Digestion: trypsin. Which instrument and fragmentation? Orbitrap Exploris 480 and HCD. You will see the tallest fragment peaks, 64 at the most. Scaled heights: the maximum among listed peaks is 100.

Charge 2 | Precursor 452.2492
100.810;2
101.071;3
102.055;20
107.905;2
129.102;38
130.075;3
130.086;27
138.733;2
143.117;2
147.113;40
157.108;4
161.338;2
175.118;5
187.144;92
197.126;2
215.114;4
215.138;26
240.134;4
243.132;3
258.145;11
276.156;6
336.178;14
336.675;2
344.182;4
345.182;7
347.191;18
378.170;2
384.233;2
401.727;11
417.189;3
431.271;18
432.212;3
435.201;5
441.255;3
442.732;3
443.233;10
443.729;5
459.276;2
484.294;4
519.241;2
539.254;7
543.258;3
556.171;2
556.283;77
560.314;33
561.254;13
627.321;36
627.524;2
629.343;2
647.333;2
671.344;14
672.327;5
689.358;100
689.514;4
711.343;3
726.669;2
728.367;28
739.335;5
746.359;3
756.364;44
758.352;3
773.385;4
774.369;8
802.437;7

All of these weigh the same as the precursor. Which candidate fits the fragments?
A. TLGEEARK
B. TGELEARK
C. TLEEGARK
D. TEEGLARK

C; TLEEGARK.

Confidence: very strong
Fragment ions:
y6+	689.36
a2+	187.14
y1+	147.11
y1-H2O+	129.10
y5+	560.31
y1-NH3+	130.09
b2+	215.14
imm(E)	102.06
y4+	431.27
y6-H2O+	671.34
y6-H2O++	336.18
y7++	401.73
y7+	802.44
y6++	345.18
y6-NH3+	672.33
b3+	344.18
internal-LE	243.13
b2-H2O+	197.13